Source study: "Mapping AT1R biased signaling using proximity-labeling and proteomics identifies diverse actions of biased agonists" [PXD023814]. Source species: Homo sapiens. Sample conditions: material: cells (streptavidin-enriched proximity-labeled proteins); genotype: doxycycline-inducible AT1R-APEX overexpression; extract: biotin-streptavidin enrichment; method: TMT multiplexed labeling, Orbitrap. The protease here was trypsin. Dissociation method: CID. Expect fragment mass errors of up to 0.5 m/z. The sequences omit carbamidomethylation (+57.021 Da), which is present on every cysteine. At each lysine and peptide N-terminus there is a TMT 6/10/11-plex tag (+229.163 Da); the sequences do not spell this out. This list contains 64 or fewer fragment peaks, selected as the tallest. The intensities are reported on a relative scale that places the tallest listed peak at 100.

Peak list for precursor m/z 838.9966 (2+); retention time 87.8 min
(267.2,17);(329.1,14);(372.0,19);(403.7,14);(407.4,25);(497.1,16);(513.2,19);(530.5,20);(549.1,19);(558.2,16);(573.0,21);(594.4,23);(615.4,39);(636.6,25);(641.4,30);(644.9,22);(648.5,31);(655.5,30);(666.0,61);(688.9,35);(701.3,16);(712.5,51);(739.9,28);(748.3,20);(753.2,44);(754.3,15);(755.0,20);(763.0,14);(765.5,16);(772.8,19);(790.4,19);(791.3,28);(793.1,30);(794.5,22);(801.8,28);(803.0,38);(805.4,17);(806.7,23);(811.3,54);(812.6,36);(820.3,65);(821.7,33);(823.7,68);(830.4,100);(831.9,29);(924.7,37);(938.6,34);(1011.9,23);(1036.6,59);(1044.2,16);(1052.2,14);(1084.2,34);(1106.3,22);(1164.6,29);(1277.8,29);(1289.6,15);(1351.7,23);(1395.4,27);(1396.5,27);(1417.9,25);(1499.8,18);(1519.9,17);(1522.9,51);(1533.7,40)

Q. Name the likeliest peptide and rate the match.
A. VAIQAVLSLYASGR, 0.99

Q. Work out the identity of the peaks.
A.
329.1 → b1
513.2 → b3
641.4 → b4
712.5 → b5
753.2 → y7
754.3 → y7+i
794.5 → b6-NH3
811.3 → b6
830.4 → precursor-H2O(2+)
924.7 → b7
1036.6 → y10
1164.6 → y11
1277.8 → y12
1417.9 → a12

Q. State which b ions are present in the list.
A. b1, b3, b4, b5, b6 and b7.